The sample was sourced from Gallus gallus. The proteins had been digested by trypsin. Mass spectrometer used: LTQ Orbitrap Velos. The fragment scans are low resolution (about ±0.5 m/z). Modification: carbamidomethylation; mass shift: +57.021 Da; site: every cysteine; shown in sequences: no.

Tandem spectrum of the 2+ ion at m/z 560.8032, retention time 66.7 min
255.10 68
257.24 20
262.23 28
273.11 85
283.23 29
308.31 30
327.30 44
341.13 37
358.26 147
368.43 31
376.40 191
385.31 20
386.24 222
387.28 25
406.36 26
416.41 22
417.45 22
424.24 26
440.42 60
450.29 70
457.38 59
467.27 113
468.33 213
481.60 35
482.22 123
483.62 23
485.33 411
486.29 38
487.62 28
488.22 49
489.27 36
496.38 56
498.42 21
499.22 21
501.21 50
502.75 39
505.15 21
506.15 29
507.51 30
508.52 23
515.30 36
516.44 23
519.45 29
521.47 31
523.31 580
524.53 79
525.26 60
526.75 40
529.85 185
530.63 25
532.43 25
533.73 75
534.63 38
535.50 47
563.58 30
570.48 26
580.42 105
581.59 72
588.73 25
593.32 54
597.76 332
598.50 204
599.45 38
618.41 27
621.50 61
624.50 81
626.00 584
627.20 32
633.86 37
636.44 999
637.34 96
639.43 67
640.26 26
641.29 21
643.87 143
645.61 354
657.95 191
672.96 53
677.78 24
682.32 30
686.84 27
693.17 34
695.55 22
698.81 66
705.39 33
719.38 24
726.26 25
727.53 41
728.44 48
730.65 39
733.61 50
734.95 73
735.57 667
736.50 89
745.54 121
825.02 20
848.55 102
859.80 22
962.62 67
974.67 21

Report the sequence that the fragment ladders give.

The neutral mass of the precursor (m/z 560.8032, 2+) is 1119.592 Da.

y series, C-terminal residue first, counted from water plus a proton (19.018):
y2 262.23: +243.21 = a gap consistent with D + K/Q, or E + N, or G + W, or R + S
y3 376.40: +114.17 = N
y4 523.31: +146.91 = F
y5 636.44: +113.13 = L/I
y6 735.57: +99.13 = V
y7 848.55: +112.98 = L/I
y8 962.62: +114.07 = N
Taking the last y ion from MH+ leaves 157.98 = a gap consistent with A + S, or G + T

Take a proton (1.007) as the start and read the b series from the N-terminus:
b ion 273.11: +272.10 = an open gap
b ion 386.24: +113.13 = L/I
b ion 485.33: +99.09 = V
b ion 598.50: +113.17 = L/I
b ion 745.54: +147.04 = F
b ion 974.67: +229.13 = a gap consistent with D + N, or K/Q + T
Remaining mass between the last b ion and MH+ - H2O: 127.92 = K/Q

Between the cleavages of b 974.67 and y 262.23, by the precursor mass: 115.29 = D

Combined: [gap 157.98]NLVLFND(K/Q). These steps give only the mass of each gap. L = Leu or Ile.

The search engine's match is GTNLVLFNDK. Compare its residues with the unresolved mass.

- GT: calculated 158.069, observed 157.98
Peptide mass: 1119.592 Da (calculated).

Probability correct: 99%
Identified fragments: 262.23 (y2), 376.40 (y3), 523.31 (y4), 636.44 (y5), 735.57 (y6), 848.55 (y7), 962.62 (y8), 273.11 (b3), 386.24 (b4), 485.33 (b5), 598.50 (b6), 745.54 (b7), 974.67 (b9), 618.41 (y5-H2O), 467.27 (b5-H2O), 468.33 (b5-NH3), 580.42 (b6-H2O), 727.53 (b7-H2O), 728.44 (b7-NH3), 358.26 (a4 or y3-H2O), 387.28 (b4 M+1), 486.29 (b5 M+1), 599.45 (b6 M+1), 637.34 (y5 M+1), 736.50 (y6 M+1)